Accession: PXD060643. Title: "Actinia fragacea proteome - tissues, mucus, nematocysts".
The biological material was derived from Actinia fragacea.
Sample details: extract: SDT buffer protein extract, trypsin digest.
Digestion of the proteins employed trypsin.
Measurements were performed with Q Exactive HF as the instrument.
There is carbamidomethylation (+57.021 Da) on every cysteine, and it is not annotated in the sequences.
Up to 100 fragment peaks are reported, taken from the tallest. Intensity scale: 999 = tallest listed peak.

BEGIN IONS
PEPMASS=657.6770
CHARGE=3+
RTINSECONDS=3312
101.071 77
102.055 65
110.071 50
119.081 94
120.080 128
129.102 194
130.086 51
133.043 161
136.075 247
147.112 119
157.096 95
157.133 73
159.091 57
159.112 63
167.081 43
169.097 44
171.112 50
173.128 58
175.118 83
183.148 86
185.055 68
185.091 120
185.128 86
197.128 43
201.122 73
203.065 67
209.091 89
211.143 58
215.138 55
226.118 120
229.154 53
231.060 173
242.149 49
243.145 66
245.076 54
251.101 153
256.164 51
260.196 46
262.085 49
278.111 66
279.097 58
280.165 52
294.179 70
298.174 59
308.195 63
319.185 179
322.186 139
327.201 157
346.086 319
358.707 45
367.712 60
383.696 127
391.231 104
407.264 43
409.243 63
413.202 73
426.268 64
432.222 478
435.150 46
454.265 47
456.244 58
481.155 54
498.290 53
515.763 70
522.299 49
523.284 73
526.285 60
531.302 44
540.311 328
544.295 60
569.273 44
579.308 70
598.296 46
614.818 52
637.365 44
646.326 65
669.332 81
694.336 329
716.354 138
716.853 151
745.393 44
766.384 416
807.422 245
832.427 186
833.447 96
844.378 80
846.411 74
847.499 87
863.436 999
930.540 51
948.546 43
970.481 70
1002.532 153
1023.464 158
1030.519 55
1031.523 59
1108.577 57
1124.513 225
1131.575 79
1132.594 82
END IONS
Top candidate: NKPSIPPITCPPAFEFR - 99%
Modifications: only the fixed ones
Elemental formula: C91H139N23O24S
Monoisotopic mass: 1970.0084 Da
Precursor mass error: +0.4 ppm
Matched intensity: 53%
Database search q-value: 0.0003
Order not fixed by the main ion series: N1-K2, P3-I5
Peak identities:
Imm-E: 102.055
Imm-F: 120.080
Imm-C(cam): 133.043
internal PS-CO: 157.096
internal PS-H2O: 167.081
internal PA: 169.097
internal SI-CO: 173.128
y1: 175.118
internal IP-CO: 183.148
internal PS: 185.091
internal IT-H2O: 197.128
internal SI: 201.122
internal IP: 211.143
internal IT: 215.138
y3++: 226.118
b2: 243.145
internal TC: 262.085
internal PSI-H2O: 280.165
internal PSI: 298.174
internal IPP: 308.195
b6++: 319.185
y2: 322.186
b7-H2O++: 358.707
b7++: 367.712
y6++: 383.696
internal PPIT: 409.243
internal KPSI: 426.268
y7++: 432.222
b5-H2O: 522.299
b5-NH3: 523.284
b5: 540.311
internal PPITC: 569.273
y4: 598.296
b6: 637.365
y5: 669.332
y12++: 716.354
y12++ iso1: 716.853
y6: 766.384
y7-NH3: 846.411
b8: 847.499
y7: 863.436
b9-H2O: 930.540
b9: 948.546
y8: 1023.464
b10: 1108.577
y9: 1124.513